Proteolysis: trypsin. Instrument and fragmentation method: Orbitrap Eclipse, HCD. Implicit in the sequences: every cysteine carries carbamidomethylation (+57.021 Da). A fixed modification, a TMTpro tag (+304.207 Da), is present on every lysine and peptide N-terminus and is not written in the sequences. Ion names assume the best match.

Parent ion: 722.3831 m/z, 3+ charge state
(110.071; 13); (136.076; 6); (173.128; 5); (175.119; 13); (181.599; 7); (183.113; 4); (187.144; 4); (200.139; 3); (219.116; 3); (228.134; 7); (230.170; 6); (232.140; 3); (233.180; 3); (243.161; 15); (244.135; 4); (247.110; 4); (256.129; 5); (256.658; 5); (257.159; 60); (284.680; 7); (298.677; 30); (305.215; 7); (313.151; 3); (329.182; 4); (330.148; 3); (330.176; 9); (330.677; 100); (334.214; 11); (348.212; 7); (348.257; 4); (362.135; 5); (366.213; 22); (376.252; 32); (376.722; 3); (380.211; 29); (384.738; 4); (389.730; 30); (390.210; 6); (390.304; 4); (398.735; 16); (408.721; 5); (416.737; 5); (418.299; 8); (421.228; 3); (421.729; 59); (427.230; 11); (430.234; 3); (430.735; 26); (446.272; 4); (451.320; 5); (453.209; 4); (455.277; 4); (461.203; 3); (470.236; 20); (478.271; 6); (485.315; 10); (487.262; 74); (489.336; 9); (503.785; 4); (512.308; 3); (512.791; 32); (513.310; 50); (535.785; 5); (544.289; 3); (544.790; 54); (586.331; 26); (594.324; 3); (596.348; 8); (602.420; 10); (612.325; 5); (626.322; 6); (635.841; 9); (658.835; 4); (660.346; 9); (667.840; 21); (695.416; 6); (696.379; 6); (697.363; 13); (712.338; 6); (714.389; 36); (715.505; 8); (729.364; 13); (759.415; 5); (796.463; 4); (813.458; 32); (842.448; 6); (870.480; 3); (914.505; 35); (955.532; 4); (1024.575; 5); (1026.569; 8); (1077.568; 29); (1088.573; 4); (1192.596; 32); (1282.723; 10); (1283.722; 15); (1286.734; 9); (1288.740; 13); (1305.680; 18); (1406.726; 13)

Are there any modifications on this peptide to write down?
Yes, specifically oxidation on M3.

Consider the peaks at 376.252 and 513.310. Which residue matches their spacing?
The gap is 137.058, which matches histidine (H), residue mass 137.059.

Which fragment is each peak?
175.12 = y1 +R, 232.14 = y2 +G, 390.21 = y4 +GT, 487.26 = y5 +P, 244.14 = y5++, 586.33 = y6 +V, 714.39 = y7 +Q, 813.46 = y8 +V, 914.51 = y9 +T, 1077.57 = y10 +Y, 1192.60 = y11 +D, 1305.68 = y12 +L, 1406.73 = y13 +T, 376.25 = b1 +A, 513.31 = b2 +H, 257.16 = b2++, 660.35 = b3 +M[+15.9949], 330.68 = b3++, 759.42 = b4 +V, 380.21 = b4++, 430.74 = b5++ +T, 1088.57 = b7 +LD, 544.79 = b7++, 626.32 = b8++ +Y, 470.24 = y5-NH3, 696.38 = y7-H2O, 697.36 = y7-NH3, 596.35 = b3-CH4SO, 695.42 = b4-CH4SO, 796.46 = b5-CH4SO, 842.45 = b5-H2O, 421.73 = b5-H2O++, 955.53 = b6-H2O, 478.27 = b6-H2O++, 1024.58 = b7-CH4SO, 535.79 = b7-H2O++, 667.84 = b9-H2O++, 348.26 = a1, 485.32 = a2, 200.14 = internal VQ-CO, 219.12 = internal M[+15.9949]V-CO, 228.13 = internal VQ, 247.11 = internal M[+15.9949]V, 256.13 = internal PGT, 313.15 = internal PGTG, 329.18 = internal TVQ, 110.07 = imm H, 136.08 = imm Y, 305.22 = intact tag

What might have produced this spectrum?
* AHM[+15.9949]VTLDYTVQVPGTGR 99%